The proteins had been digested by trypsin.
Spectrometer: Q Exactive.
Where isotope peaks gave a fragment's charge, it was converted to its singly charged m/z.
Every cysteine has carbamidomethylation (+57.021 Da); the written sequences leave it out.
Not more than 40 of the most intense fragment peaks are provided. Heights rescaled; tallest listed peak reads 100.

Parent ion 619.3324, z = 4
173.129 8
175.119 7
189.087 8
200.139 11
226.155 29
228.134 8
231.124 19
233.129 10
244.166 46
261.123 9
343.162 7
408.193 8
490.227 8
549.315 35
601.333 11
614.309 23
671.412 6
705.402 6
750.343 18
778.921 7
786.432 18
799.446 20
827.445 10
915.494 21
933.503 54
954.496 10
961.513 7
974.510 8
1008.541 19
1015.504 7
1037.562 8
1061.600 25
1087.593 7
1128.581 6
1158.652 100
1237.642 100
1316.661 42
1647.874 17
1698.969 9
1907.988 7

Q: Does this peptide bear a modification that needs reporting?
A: No, none to report.

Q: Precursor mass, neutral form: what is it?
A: 2473.300 Da; that is (m/z − 1.00728) times 4.

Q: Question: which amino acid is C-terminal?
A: Lysine, K.

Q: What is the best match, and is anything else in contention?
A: TSLKHPYFLNDPKFDINSLPK (prob. 99%)

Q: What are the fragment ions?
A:
y10: 1158.652
y8: 933.503
y2: 244.166
b11: 1316.661
b5-H2O: 549.315
y2-H2O: 226.155
y9: 1061.600
y8-H2O: 915.494
a7: 799.446
int PYFLND: 750.343
y7: 786.432
y14: 1647.874
int PKFDI: 601.333
int LN-CO: 200.139
b7: 827.445
y16^2: 954.496
int PY-CO: 233.129
int PY: 261.123
int LN: 228.134
b2: 189.087
int PYF: 408.193
b8: 974.510
int FLND: 490.227
b9: 1087.593
y16: 1907.988
int LND: 343.162
y6: 671.412

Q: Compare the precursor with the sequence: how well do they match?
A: The calculated value is m/z 619.3324, and the resulting error is 0.0 ppm.